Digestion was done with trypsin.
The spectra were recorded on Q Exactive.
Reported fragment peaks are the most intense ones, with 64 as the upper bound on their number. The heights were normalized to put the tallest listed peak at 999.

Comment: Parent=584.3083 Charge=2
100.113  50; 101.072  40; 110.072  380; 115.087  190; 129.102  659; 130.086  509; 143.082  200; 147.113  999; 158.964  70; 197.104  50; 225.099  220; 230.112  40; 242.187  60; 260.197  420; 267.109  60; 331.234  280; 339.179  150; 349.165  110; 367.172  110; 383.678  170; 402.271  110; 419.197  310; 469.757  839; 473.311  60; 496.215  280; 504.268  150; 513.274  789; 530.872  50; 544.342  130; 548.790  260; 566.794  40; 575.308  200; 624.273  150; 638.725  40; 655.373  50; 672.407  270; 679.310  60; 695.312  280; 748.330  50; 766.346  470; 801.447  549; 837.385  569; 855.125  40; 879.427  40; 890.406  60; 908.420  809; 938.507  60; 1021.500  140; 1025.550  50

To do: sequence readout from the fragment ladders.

The neutral mass is 1166.602 Da for the 2+ precursor at m/z 584.3083.

Starting from water plus a proton (19.018), the y series reads from the C-terminus:
y1 147.113: +128.095 = K
y2 260.197: +113.084 = L/I
y3 331.234: +71.037 = A
y4 402.271: +71.037 = A
y5 473.311: +71.040 = A
y6 544.342: +71.031 = A
y7 672.407: +128.065 = Q
y8 801.447: +129.040 = E
y9 938.507: +137.060 = H
How far from the last y ion to MH+? 229.10 = a gap consistent with Q + T

Start at 1.007 (a proton) and follow the b series from the N-terminus:
b2 143.082: +142.075 = maybe A + A
b3 230.112: +87.030 = S
b4 367.172: +137.060 = H
b5 496.215: +129.043 = E
b6 624.273: +128.058 = Q
b7 695.312: +71.039 = A
b8 766.346: +71.034 = A
b9 837.385: +71.039 = A
b10 908.420: +71.035 = A
b11 1021.500: +113.080 = L/I
Delta (MH+ - H2O - last b): 128.10 = K

What the steps support is [142.075]SHEQAAAALK; they leave the rest open. I and L are not distinguished.

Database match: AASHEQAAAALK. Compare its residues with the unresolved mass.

- AA: calculated 142.074, observed 142.075
Total: 1166.604 Da calculated, 1166.602 Da from the precursor.

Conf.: firm
Peak assignments: 147.11 (y1), 260.20 (y2), 331.23 (y3), 402.27 (y4), 473.31 (y5), 544.34 (y6), 672.41 (y7), 801.45 (y8), 938.51 (y9), 469.76 (y9++), 513.27 (y10++), 548.79 (y11++), 143.08 (b2), 230.11 (b3), 367.17 (b4), 496.22 (b5), 624.27 (b6), 695.31 (b7), 766.35 (b8), 383.68 (b8++), 837.39 (b9), 419.20 (b9++), 908.42 (b10), 1021.50 (b11), 129.10 (y1-H2O), 130.09 (y1-NH3), 242.19 (y2-H2O), 655.37 (y7-NH3), 504.27 (y10-H2O++), 349.17 (b4-H2O), 748.33 (b8-H2O), 890.41 (b10-H2O), 115.09 (a2), 339.18 (a4), 575.31 (parent-H2O++), 197.10 (int(SH-CO)), 225.10 (int(SH)), 267.11 (int(HE)), 101.07 (imm Q), 110.07 (imm H)